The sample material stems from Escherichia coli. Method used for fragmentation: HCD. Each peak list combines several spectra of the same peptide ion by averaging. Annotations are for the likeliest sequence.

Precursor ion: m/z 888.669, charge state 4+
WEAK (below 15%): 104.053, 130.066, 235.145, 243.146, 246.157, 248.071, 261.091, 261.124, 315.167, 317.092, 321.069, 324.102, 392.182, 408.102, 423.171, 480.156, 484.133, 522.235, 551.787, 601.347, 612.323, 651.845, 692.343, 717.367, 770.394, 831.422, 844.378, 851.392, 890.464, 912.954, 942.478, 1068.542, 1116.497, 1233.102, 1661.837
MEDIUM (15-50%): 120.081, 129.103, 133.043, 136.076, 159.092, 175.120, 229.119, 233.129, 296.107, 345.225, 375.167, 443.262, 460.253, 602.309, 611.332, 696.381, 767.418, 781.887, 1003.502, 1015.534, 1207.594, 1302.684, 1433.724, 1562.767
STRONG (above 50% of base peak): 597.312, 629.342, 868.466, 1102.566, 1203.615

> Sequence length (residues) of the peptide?
Length: 30 residues.

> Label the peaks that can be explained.
104.053 imm(M); 120.081 imm(F); 133.043 imm(C(cam)); 136.076 imm(Y); 159.092 imm(W); 175.120 y(1); 229.119 int. VE; 233.129 int. PY-CO; 243.146 b(2); 246.157 y(2); 248.071 int. SC[+57.0215]; 261.091 int. EM; 261.124 int. PY; 296.107 int. C[+57.0215]Y-CO; 315.167 int. NSI; 321.069 int. C[+57.0215]C[+57.0215]; 324.102 int. C[+57.0215]Y; 345.225 y(3); 375.167 int. PYN; 392.182 int. YVE; 408.102 int. SC[+57.0215]C[+57.0215]; 423.171 int. C[+57.0215]YV; 443.262 b(4); 460.253 y(4); 484.133 int. C[+57.0215]C[+57.0215]Y; 522.235 int. PYNF; 551.787 y(10)^2; 597.312 y(5); 601.347 a(5); 602.309 y(11)^2; 611.332 b(5)-H2O; 629.342 b(5); 651.845 y(12)^2; 692.343 int. PYNFGL; 696.381 y(6); 717.367 y(13)^2; 767.418 y(7); 781.887 y(14)^2; 831.422 y(15)^2; 868.466 y(8); 912.954 y(16)^2; 1003.502 b(8); 1015.534 y(9); 1102.566 y(10); 1116.497 y(19)^2; 1203.615 y(11); 1207.594 b(10); 1302.684 y(12); 1433.724 y(13); 1562.767 y(14); 1661.837 y(15)

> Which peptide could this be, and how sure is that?
KNSIWPYNFGLSC[+57.0215]C[+57.0215]YVEMVTSFTAVHDVAR [0.99]

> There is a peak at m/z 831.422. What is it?
The peak at m/z 831.422 is the ion y(15)^2, which here means the last 15 residues (VEMVTSFTAVHDVAR), charge 2+.

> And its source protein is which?
NADH-quinone oxidoreductase subunit B (nuoB, P0AFC7), residues 51 to 80.

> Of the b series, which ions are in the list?
b2, b4, b5, b8 and b10.

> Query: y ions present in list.
y1, y2, y3, y4, y5, y6, y7, y8, y9, y10, y11, y12, y13, y14, y15, y16 and y19.